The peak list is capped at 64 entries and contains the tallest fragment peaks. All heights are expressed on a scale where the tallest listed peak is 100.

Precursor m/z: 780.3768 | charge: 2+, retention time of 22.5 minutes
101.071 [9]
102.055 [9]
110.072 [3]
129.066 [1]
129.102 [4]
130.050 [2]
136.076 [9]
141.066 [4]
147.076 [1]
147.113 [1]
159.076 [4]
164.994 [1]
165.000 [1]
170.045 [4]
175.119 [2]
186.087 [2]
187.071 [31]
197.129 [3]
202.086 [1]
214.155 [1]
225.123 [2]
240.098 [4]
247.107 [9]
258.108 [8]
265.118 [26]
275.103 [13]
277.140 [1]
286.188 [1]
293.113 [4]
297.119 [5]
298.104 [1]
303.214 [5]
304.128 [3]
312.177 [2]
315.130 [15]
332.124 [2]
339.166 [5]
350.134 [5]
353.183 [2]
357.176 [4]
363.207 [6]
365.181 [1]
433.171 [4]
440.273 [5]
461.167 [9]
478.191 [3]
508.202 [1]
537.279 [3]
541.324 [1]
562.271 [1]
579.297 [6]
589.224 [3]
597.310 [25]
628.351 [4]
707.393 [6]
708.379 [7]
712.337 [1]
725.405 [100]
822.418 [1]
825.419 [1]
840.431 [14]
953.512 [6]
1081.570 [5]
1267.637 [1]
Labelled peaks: [(147.113, "y1 +K"), (303.214, "y2 +R"), (440.273, "y3 +H"), (541.324, "y4 +T"), (628.351, "y5 +S"), (725.405, "y6 +P"), (363.207, "y6++"), (840.431, "y7 +D"), (953.512, "y8 +I"), (1081.570, "y9 +Q"), (1267.637, "y11 +GE"), (293.113, "b2 +EY"), (350.134, "b3 +G"), (129.102, "y1-H2O"), (286.188, "y2-NH3"), (707.393, "y6-H2O"), (708.379, "y6-NH3"), (822.418, "y7-H2O"), (275.103, "b2-H2O"), (332.124, "b3-H2O"), (461.167, "b4-H2O"), (589.224, "b5-H2O"), (102.055, "a1"), (265.118, "a2"), (159.076, "int. GE-CO"), (187.071, "int. GE"), (240.098, "int. EQ-H2O"), (258.108, "int. EQ"), (297.119, "int. GEQ-H2O"), (315.130, "int. GEQ"), (357.176, "int. QID"), (478.191, "int. YGEQ"), (579.297, "int. PSTHR"), (101.071, "immonium Q"), (110.072, "immonium H"), (136.076, "immonium Y")]
Best match: EYGEQIDPSTHRK (confidence 0.99)
Modifications: none; Chemical formula: C66H102N20O24; Calculated monoisotopic mass: 1558.7376 Da; Precursor mass error: +0.9 ppm; Matched intensity: 80%; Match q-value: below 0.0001; Source protein: Protein canopy homolog 2 (Cnpy2, Q9QXT0); Residues: 91-103; Species: Mus musculus

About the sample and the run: The sample originates from Mus musculus. Conditions of this sample: fraction: SAX fraction pH 11. Protease used: trypsin. Fragmentation was done with HCD.